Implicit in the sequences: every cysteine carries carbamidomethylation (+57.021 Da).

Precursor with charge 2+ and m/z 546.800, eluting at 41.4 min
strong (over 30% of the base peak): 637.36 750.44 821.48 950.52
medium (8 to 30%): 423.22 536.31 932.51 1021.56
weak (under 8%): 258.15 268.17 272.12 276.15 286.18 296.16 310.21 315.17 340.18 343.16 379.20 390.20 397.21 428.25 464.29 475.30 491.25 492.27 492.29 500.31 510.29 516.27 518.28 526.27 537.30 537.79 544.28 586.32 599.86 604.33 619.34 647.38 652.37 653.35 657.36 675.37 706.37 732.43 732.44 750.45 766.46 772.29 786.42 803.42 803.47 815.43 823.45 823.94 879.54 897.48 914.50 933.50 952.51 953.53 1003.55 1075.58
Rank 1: AAEALTLFEK
Estimated confidence: 99%
Modified residues: none; Formula: C50H81N11O16; Calculated monoisotopic mass: 1091.5863 Da; Bond coverage: 8 of 9; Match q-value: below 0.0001; Order not fixed by the main ion series: E9-K10
Ions assigned: 276.15 -> y2; 423.22 -> y3; 536.31 -> y4; 637.36 -> y5; 750.44 -> y6; 821.48 -> y7; 950.52 -> y8; 1021.56 -> y9; 272.12 -> b3; 343.16 -> b4; 258.15 -> y2-H2O; 619.34 -> y5-H2O; 732.43 -> y6-H2O; 803.47 -> y7-H2O; 932.51 -> y8-H2O; 933.50 -> y8-NH3; 1003.55 -> y9-H2O; 652.37 -> b7-H2O; 537.79 -> p-H2O++; 268.17 -> ALT-H2O internal; 286.18 -> ALT internal; 390.20 -> LFE internal; 491.25 -> TLFE internal

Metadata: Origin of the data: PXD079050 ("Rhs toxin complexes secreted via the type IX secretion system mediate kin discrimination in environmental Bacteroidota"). Biological source: Chryseobacterium nematophagum. Sample details: material: culture supernatant (secreted proteins); genotype: wild type; time: overnight culture; extract: TCA precipitation. Digestion was done with trypsin. Run on timsTOF HT.